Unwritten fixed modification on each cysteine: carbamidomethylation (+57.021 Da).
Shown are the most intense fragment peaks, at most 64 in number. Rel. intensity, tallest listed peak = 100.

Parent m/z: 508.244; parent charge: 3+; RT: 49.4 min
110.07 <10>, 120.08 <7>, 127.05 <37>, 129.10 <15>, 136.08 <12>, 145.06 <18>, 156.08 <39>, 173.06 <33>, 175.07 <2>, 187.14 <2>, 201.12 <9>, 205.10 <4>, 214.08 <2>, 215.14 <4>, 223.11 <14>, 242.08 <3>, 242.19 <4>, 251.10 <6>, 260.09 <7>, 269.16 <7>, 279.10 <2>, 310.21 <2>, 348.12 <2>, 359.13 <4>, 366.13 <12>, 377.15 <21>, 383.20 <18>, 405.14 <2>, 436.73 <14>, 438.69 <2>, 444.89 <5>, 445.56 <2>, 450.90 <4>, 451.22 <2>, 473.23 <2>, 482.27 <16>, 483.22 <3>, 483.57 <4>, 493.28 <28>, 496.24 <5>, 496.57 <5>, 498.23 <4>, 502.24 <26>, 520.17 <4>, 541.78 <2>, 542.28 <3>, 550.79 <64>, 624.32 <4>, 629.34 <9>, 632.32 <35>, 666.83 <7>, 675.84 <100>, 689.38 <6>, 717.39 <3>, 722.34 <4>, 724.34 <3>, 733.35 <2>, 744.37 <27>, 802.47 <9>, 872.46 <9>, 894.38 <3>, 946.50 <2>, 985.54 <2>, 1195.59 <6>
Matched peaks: {"156.08": "y1", "269.16": "y2", "383.20": "y3", "482.27": "y4", "629.34": "y5", "744.37": "y6", "872.46": "y7", "436.73": "y7++", "985.54": "y8", "493.28": "y8++", "550.79": "y9++", "632.32": "y10++", "675.84": "y11++", "450.90": "y11+++", "733.35": "y12++", "173.06": "b2", "260.09": "b3", "894.38": "b8", "541.78": "y9-H2O++", "542.28": "y9-NH3++", "666.83": "y11-H2O++", "724.34": "y12-H2O++", "242.08": "b3-H2O", "405.14": "b4-H2O", "520.17": "b5-H2O", "438.69": "b8-H2O++", "145.06": "a2", "502.24": "parent-H2O+++", "223.11": "int SY-CO", "242.19": "int LK", "251.10": "int SY", "279.10": "int YD", "348.12": "int DSY-H2O", "366.13": "int DSY", "110.07": "immonium H", "120.08": "immonium F", "136.08": "immonium Y"}
Candidate peptides:
#1 GDSYDLKDFVNLH	near certain
PTMs: none | Molecular formula: C68H99N17O23 | Precursor neutral mass: 1521.710 Da | Residues whose order the peaks leave open: none

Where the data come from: organism=Homo sapiens. Fragmentation technique: HCD.